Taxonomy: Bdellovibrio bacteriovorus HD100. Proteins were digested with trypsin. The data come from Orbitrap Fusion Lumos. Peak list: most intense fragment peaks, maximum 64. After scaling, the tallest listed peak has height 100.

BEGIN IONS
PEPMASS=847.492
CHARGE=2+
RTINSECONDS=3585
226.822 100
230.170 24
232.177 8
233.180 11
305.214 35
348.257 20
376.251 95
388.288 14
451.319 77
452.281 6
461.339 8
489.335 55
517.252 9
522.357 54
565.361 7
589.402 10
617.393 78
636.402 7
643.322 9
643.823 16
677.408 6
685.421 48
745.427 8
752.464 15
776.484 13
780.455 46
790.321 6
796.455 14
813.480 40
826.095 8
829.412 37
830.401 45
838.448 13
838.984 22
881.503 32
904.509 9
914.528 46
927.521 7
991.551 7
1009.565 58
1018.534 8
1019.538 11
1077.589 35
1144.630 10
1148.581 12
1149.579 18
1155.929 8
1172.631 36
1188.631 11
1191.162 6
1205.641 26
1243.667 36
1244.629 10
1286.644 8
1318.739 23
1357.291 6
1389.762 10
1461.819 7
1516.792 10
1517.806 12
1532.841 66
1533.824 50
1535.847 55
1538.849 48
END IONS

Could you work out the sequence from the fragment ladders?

The precursor sits at m/z 847.492 with charge 2+, so the neutral mass is 1692.969 Da.

y series from the C-terminal end, starting value H2O + H+ (19.018):
y1 451.319: +432.301 = K(+304.21)
y2 522.357: +71.038 = A
y3 685.421: +163.064 = Y
y4 813.480: +128.059 = Q
y5 914.528: +101.048 = T
y6 1077.589: +163.061 = Y
y7 1205.641: +128.052 = Q
y8 1318.739: +113.098 = L/I
From the final y ion to the full peptide (MH+): 375.24 = A with the terminal +304.21

Stepping through the b ions from the N-terminus, beginning from a proton (1.007):
b1 376.251: +375.244 = A with the terminal +304.21
b2 489.335: +113.084 = L/I
b3 617.393: +128.058 = Q
b4 780.455: +163.062 = Y
b5 881.503: +101.048 = T
b6 1009.565: +128.062 = Q
b7 1172.631: +163.066 = Y
b8 1243.667: +71.036 = A
Between the last b ion and the whole peptide (MH+ - H2O): 432.30 = K(+304.21)

Sequence matched: [TMTpro]-ALQYTQYAK[TMTpro] (theoretical mass 1692.970 Da). Note that the steps do not separate L from I.

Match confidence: near certain
Peak labels: 305.214 whole tag, 348.257 a1, 376.251 b1, 451.319 y1, 461.339 a2, 489.335 b2, 522.357 y2, 589.402 a3, 617.393 b3, 685.421 y3, 752.464 a4, 780.455 b4, 796.455 y4-NH3, 813.480 y4, 838.984 p-NH3^2, 881.503 b5, 914.528 y5, 991.551 b6-H2O, 1009.565 b6, 1077.589 y6, 1144.630 a7, 1172.631 b7, 1188.631 y7-NH3, 1205.641 y7, 1243.667 b8, 1318.739 y8